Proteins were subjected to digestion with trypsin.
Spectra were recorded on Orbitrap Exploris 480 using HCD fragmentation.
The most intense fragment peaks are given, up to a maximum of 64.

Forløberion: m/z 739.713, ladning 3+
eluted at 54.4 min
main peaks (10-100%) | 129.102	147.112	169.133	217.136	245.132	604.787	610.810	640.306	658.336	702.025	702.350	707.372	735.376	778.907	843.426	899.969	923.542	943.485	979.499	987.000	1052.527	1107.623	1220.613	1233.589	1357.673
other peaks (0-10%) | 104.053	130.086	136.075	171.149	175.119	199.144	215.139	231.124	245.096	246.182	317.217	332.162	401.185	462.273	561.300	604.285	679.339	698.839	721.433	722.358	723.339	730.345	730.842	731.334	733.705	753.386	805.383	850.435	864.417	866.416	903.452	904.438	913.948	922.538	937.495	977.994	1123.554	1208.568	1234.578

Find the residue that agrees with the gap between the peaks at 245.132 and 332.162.
A residue mass of 87.032, that of serine (S), matches the observed gap of 87.030.

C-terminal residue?
K = lysine.

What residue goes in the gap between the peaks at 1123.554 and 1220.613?
The match is proline (P): gap 97.059, residue mass 97.053.

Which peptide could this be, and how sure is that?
{"IMSSLEAKHPGESEYLQAVK": "99%"}

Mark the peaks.
ion	m/z
imm(M)	104.05
y1-H2O	129.10
y1-NH3	130.09
imm(Y)	136.08
y1	147.11
a2	217.14
b2	245.13
y2	246.18
y3	317.22
b3	332.16
b4-H2O	401.19
y11²⁺	610.81
y18³⁺	658.34
y12²⁺	679.34
parent-H2O³⁺	733.71
y14²⁺	778.91
y15²⁺	843.43
y16²⁺	899.97
y8	937.50
y17²⁺	943.49
y18-H2O²⁺	977.99
b9-H2O	979.50
y18²⁺	987.00
y19²⁺	1052.53
y10	1123.55
y11	1220.61
y12	1357.67